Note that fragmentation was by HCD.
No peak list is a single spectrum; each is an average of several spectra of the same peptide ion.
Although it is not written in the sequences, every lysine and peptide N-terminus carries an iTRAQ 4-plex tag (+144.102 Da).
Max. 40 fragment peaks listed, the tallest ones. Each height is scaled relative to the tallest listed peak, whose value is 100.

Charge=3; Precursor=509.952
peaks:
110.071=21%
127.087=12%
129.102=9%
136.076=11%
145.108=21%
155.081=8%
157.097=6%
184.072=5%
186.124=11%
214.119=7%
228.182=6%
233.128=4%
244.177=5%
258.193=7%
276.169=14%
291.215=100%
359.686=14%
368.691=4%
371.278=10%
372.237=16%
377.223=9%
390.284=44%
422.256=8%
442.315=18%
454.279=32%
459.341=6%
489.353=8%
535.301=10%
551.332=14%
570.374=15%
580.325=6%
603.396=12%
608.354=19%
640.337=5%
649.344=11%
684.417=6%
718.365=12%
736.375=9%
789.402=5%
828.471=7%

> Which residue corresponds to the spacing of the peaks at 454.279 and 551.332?
They sit 97.053 apart, and that matches proline (P) (residue mass 97.053).

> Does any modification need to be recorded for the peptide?
No, none to report.

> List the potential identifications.
VQYNSALGPYK, probability 0.99

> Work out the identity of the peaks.
127.087	internal GP-CO
136.076	imm. Y
145.108	whole tag
155.081	internal GP
244.177	b1
276.169	y3^2
291.215	y1
372.237	b2
454.279	y2
535.301	b3
551.332	y3
608.354	y4
649.344	b4
718.365	b5-H2O
736.375	b5
789.402	b6-H2O